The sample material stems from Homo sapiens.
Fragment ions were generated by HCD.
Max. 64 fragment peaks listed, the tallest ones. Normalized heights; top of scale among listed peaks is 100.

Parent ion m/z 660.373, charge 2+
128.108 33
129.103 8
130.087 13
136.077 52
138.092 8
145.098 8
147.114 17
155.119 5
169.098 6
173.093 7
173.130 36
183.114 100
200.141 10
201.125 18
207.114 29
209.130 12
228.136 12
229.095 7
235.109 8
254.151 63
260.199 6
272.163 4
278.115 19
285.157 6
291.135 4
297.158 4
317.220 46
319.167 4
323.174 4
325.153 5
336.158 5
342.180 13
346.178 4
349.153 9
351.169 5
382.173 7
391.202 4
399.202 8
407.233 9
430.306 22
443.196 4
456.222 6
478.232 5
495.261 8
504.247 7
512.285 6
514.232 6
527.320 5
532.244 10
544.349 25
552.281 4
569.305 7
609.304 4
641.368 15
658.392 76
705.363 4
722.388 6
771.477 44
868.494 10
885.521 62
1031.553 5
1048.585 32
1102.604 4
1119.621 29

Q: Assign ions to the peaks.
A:
m/z 183.114: b2-H2O
m/z 658.392: y6
m/z 254.151: b3-H2O
m/z 885.521: y8
m/z 136.077: imm(Y)
m/z 317.220: y3
m/z 771.477: y7
m/z 173.130: a2
m/z 1048.585: y9
m/z 1119.621: y10
m/z 207.114: internal AY-CO
m/z 544.349: y5
m/z 430.306: y4
m/z 278.115: internal YN
m/z 201.125: b2
m/z 147.114: y1
m/z 641.368: y6-NH3
m/z 342.180: internal NIN
m/z 130.087: y1-NH3
m/z 228.136: internal NI
m/z 532.244: b5-NH3
m/z 200.141: internal NI-CO
m/z 868.494: y8-NH3
m/z 349.153: internal AYN
m/z 129.103: y1-H2O
m/z 235.109: internal AY
m/z 145.098: internal TA-CO
m/z 399.202: internal NNIG
m/z 229.095: internal NN
m/z 173.093: internal TA
m/z 285.157: internal NIG
m/z 456.222: internal NINN
m/z 260.199: y2
m/z 1031.553: y9-NH3
m/z 336.158: internal TAY
m/z 527.320: y5-NH3
m/z 272.163: b3
m/z 391.202: internal YNI
m/z 1102.604: y10-NH3

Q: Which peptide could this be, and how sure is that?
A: VTAYNINNIGIK
ID confidence: 0.99
Could also be: none